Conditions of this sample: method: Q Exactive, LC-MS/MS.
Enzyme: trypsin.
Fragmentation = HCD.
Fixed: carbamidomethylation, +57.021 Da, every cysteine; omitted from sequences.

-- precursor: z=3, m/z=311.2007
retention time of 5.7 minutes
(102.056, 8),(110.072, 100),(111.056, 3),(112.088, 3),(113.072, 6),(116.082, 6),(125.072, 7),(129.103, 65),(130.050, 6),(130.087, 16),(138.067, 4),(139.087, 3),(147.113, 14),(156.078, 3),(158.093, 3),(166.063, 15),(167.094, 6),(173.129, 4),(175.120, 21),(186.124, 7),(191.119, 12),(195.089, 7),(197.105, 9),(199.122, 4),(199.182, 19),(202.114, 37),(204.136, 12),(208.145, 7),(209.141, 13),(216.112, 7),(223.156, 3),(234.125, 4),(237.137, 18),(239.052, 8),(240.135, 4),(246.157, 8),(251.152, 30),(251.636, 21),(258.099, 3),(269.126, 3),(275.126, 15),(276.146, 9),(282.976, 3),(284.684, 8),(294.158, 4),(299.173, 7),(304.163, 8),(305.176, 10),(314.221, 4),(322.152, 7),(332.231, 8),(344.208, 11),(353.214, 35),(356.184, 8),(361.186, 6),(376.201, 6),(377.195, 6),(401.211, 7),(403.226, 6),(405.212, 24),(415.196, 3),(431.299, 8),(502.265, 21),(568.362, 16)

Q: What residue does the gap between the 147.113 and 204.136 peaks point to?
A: Taking the difference yields 57.023, in agreement with glycine (G), residue mass 57.021.

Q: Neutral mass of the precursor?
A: The calculation (m/z − 1.00728) × 3 returns 930.580 Da.

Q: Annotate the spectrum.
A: y1 +K = 147.113, y2 +G = 204.136, y3 +K = 332.231, y4 +V = 431.299, y5 +H = 568.362, y5++ = 284.684, y6++ +H = 353.214, b4++ = 251.152, y1-H2O = 129.103, y1-NH3 = 130.087, y2-H2O = 186.124, y3-H2O = 314.221, a2 = 199.182, imm H = 110.072

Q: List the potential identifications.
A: LIHHVKGK [99%]

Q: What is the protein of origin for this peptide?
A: Amine oxidase [flavin-containing] B (MAOB, P27338), residues 88 to 95.

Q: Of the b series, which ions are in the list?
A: b4.

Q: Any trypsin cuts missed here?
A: 1 left uncut: after K6.